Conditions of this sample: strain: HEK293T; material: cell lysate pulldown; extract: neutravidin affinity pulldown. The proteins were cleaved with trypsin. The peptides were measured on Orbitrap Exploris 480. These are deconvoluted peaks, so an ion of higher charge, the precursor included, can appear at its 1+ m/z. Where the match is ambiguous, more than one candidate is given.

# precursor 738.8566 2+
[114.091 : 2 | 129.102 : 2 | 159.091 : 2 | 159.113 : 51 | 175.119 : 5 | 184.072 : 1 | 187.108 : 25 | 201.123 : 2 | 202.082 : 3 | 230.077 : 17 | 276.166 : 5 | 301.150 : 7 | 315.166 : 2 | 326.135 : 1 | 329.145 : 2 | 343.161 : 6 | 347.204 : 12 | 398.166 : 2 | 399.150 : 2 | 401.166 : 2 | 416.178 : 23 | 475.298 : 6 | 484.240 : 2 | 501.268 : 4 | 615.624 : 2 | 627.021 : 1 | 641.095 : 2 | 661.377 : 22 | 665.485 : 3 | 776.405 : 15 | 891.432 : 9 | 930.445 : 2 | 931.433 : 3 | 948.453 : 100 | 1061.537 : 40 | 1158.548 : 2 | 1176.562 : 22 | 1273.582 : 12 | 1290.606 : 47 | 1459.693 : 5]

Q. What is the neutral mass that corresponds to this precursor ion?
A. The value is 1475.699 Da, the product of (m/z − 1.00728) and 2.

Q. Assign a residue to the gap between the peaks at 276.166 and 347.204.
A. The residue mass of alanine (A) is 71.037, which matches the gap of 71.038.

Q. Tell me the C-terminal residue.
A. It is arginine (R).

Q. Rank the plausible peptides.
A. SVNDIGDDWKATR
How sure: 0.99

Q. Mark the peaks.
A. [(159.091, "imm(W)"), (159.113, "a2"), (175.119, "y1"), (187.108, "b2"), (202.082, "internal-ND-CO"), (230.077, "internal-ND"), (276.166, "y2"), (301.150, "b3"), (329.145, "internal-VND"), (343.161, "internal-NDI"), (347.204, "y3"), (398.166, "b4-H2O"), (399.150, "b4-NH3"), (401.166, "internal-DIGD"), (416.178, "b4"), (475.298, "y4"), (661.377, "y5"), (776.405, "y6"), (891.432, "y7"), (930.445, "y8-H2O"), (931.433, "y8-NH3"), (948.453, "y8"), (1061.537, "y9"), (1158.548, "y10-H2O"), (1176.562, "y10"), (1273.582, "y11-NH3"), (1290.606, "y11")]

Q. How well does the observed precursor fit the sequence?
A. The deviation from the calculated m/z of 738.8575 is -1.2 ppm.

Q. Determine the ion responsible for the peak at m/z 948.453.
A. The ion y8 gives the peak at m/z 948.453; it corresponds to the last 8 residues (GDDWKATR), charge 1+.